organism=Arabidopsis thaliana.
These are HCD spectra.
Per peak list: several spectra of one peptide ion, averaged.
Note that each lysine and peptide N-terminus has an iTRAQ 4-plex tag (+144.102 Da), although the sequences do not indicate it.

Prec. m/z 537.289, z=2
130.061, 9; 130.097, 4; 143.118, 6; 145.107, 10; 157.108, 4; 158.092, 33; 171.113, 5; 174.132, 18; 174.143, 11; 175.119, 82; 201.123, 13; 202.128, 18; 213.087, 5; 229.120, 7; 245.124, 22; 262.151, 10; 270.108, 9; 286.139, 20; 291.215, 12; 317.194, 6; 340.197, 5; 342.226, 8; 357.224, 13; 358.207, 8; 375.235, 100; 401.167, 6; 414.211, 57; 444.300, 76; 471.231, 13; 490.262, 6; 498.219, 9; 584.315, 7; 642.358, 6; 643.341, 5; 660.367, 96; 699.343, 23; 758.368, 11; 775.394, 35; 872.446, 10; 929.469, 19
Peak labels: int(GL-CO) 143.118, tag ion 145.107, y1-H2O+ 157.108, y1-NH3+ 158.092, int(GL) 171.113, y1+ 175.119, int(LS) 201.123, b1+ 202.128, int(PN[+0.9840]) 213.087, int(LD) 229.120, y2-NH3+ 245.124, y2+ 262.151, int(PN[+0.9840]G) 270.108, int(N[+0.9840]GL) 286.139, y3-H2O+ 357.224, y3-NH3+ 358.207, y3+ 375.235, int(N[+0.9840]GLD) 401.167, b3+ 414.211, b4+ 471.231, y4+ 490.262, int(PN[+0.9840]GLD) 498.219, b5+ 584.315, y6-H2O+ 642.358, y6-NH3+ 643.341, y6+ 660.367, b6+ 699.343, y7-NH3+ 758.368, y7+ 775.394, y8+ 872.446
Potential peptides:
* GPN[+0.9840]GLDLSR | near certain
Modified residues: deamidation on N3 | Explained intensity: 79% | Source protein: Photosystem II CP43 reaction center protein (psbC, P56778) | Residues: 371-379 | Order taken from the database: none